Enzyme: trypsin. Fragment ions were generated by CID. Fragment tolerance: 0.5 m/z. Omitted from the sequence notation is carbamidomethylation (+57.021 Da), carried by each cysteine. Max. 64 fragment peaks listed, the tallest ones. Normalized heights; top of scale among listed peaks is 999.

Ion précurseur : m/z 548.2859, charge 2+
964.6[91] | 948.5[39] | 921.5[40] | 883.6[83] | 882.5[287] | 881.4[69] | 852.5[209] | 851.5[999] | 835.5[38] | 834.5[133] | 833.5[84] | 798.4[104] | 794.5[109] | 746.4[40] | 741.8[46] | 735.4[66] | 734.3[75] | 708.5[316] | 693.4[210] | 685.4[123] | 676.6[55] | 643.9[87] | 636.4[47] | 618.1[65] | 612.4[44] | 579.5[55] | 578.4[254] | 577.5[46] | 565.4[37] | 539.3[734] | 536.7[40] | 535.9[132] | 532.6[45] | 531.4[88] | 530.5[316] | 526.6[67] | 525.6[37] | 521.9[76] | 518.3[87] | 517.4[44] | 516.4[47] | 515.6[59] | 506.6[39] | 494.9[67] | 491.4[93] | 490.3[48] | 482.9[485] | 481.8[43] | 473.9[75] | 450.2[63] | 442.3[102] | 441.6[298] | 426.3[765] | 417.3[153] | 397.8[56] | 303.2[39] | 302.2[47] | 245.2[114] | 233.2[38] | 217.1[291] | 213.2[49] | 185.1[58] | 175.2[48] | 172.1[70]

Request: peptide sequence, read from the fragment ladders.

At charge 2+, a precursor m/z of 548.2859 gives a neutral mass of 1094.557 Da.

In the y series, reading runs from the C-terminus and begins at water plus a proton (19.018):
y1 175.2: +156.2 = R
y2 303.2: +128.0 = K/Q
y3 450.2: +147.0 = F
y4 578.4: +128.2 = K/Q
y5 693.4: +115.0 = D
y6 794.5: +101.1 = T
y7 851.5: +57.0 = G
y8 964.6: +113.1 = L/I
From the last y ion up to MH+: 131.0 = M

b ions: N-terminus first, starting mass one proton (1.007):
b2 245.2: +244.2 = possibly D + E, or F + P, or L/I + M, or M(+15.99) + P (order not shown)
b3 302.2: +57.0 = G
b5 518.3: +216.1 = possibly D + T, or E + S (order not shown)
b 921.5: +403.2 = a gap, not read here
MH+ less water exceeds the last b ion by 156.1, corresponding to R

Sequence matched: MLGTDQFKR (theoretical mass 1094.554 Da). The steps do not tell L from I or K from Q, so the letters chosen there are not shown by the ladders.

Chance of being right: 0.99
Assignments:
y1+ 175.2
a2+ 217.1
b2+ 245.2
b3+ 302.2
y2+ 303.2
y6++ 397.8
y7-H2O++ 417.3
y7++ 426.3
y3+ 450.2
y8++ 482.9
a5+ 490.3
b5+ 518.3
p-H2O++ 539.3
y4+ 578.4
y4+ isotope 579.5
y5+ 693.4
y6+ 794.5
y7-H2O+ 833.5
y7-NH3+ 834.5
y7-NH3+ isotope 835.5
y7+ 851.5
y7+ isotope 852.5
b8+ 921.5
y8+ 964.6